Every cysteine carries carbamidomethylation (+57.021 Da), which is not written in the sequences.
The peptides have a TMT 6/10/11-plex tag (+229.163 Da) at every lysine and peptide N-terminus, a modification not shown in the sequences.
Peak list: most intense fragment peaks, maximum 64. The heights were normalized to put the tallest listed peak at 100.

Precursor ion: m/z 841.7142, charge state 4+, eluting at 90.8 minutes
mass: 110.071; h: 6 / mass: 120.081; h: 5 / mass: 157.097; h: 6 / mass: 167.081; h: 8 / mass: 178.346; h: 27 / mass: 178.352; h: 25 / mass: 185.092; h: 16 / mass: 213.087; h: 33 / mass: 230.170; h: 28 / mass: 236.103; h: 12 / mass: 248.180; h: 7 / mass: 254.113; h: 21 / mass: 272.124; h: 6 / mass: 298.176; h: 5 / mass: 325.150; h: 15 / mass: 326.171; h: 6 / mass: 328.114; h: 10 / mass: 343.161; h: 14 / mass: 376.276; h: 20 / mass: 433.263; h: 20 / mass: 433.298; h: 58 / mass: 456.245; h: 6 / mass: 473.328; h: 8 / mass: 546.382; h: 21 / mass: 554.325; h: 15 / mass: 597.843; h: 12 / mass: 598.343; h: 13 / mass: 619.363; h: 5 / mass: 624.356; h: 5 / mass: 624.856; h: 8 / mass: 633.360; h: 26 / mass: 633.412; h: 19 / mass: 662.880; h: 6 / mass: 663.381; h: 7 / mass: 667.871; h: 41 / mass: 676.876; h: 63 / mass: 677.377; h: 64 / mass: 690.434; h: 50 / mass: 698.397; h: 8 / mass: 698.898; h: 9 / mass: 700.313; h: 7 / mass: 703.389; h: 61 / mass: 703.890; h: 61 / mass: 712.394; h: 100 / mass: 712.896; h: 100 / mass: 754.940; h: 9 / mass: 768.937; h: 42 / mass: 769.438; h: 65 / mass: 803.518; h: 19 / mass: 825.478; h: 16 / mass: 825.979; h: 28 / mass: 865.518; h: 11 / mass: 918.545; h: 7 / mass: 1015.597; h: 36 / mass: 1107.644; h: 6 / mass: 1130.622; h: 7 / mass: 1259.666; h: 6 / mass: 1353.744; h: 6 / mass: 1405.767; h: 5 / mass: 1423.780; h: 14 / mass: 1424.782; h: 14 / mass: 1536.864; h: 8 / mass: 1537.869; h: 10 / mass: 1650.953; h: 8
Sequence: KYDLESASAILPSSAIEDPDLGSLGK, 0.99
Formula: C141[13C]12H250N31[15N]3O49
Calculated monoisotopic mass: 3362.8430 Da
Intensity explained: 88%
Protein match: Rab11 family-interacting protein 5 (RAB11FIP5, Q9BXF6)
Location: 202-227
Taxon: Homo sapiens
Observed mass: 3362.828 Da
Stretches of unproven order: K1-D3, L4-E5, P12-I16
Peak labels: {"int. PS-CO": 157.097, "int. PS-H2O": 167.081, "int. PS": 185.092, "int. DP": 213.087, "whole tag": 230.170, "int. PSS-H2O": 254.113, "int. PSS": 272.124, "int. LPS": 298.176, "int. PDL": 326.171, "int. DPD": 328.114, "int. PSSA": 343.161, "y1": 376.276, "b3 2+": 433.263, "y2": 433.298, "int. PSSAI": 456.245, "y3": 546.382, "b5 2+": 554.325, "b6 2+": 597.843, "b6 2+ M+1": 598.343, "b7-H2O 2+": 624.356, "b7-H2O 2+ M+1": 624.856, "b7 2+": 633.360, "y4": 633.412, "b8-H2O 2+": 667.871, "b8 2+": 676.876, "b8 2+ M+1": 677.377, "y5": 690.434, "b9-H2O 2+": 703.389, "b9-H2O 2+ M+1": 703.890, "b9 2+": 712.394, "b9 2+ M+1": 712.896, "b10 2+": 768.937, "b10 2+ M+1": 769.438, "y6": 803.518, "b11 2+": 825.478, "b11 2+ M+1": 825.979, "b3": 865.518, "y7": 918.545, "y8": 1015.597, "b5": 1107.644, "y9": 1130.622, "y10": 1259.666, "b9-H2O": 1405.767, "b9": 1423.780, "b9 M+1": 1424.782, "b10": 1536.864, "b10 M+1": 1537.869}

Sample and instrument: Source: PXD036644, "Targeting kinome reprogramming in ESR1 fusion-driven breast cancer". Organisms in this study: Homo sapiens and Mus musculus. Recorded for this sample: material: patient-derived xenograft tumor; clinical group: ER-positive breast cancer; fraction: 05. Protease for the digest: trypsin. These are HCD spectra acquired on LTQ Orbitrap.